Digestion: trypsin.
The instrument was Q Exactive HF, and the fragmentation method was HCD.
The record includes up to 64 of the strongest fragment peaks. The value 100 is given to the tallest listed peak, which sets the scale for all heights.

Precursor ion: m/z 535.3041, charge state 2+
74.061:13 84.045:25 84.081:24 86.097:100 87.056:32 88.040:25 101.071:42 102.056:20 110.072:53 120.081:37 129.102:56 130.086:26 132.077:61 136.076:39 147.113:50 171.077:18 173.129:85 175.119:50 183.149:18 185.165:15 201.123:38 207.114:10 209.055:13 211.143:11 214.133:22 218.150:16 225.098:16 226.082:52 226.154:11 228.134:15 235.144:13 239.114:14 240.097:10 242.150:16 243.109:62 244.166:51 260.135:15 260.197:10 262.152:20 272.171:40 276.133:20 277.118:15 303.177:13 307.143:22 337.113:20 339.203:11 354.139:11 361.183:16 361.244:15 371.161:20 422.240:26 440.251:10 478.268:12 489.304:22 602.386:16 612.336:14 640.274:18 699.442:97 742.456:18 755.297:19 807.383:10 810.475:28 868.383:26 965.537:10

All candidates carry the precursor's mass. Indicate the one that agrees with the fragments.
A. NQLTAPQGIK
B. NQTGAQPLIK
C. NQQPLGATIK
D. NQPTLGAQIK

C
Matched b and y ions by option: 3 for A, 3 for B, 7 for C and 3 for D.

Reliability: 0.99
Fragment assignments:
74.061 → Imm-T
84.045 → Imm-Q-NH3
84.081 → Imm-K-NH3
86.097 → Imm-L/I
87.056 → a1
101.071 → Imm-Q
129.102 → y1-H2O
130.086 → y1-NH3
147.113 → y1
225.098 → b2-H2O
226.082 → b2-NH3
242.150 → internal-LGA
243.109 → b2
260.197 → y2
339.203 → internal-QPL
354.139 → b3-NH3
361.244 → y3
440.251 → internal-PLGAT
489.304 → y5
602.386 → y6
699.442 → y7
810.475 → y8-NH3